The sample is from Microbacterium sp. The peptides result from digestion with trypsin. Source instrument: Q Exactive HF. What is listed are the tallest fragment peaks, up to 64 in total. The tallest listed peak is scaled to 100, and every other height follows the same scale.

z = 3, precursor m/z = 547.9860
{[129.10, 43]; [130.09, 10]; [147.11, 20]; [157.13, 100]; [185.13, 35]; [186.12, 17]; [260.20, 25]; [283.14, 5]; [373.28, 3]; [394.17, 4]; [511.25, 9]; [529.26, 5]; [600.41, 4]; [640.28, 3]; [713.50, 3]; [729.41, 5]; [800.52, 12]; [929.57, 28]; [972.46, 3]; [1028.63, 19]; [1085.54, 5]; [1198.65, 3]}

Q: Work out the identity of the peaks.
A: 147.11 -> y1 +K, 260.20 -> y2 +I, 373.28 -> y3 +I, 600.41 -> y5 +NL, 713.50 -> y6 +L, 800.52 -> y7 +S, 929.57 -> y8 +E, 1028.63 -> y9 +V, 729.41 -> y13++, 185.13 -> b2 +AL, 129.10 -> y1-H2O, 130.09 -> y1-NH3, 157.13 -> a2, 186.12 -> internal-GK

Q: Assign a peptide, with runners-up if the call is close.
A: ALEDGKVESLNLIIK
ID confidence: almost certain, 99%

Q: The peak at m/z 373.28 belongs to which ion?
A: The identity of the m/z 373.28 peak is y3: the last 3 residues (IIK), charge 1+.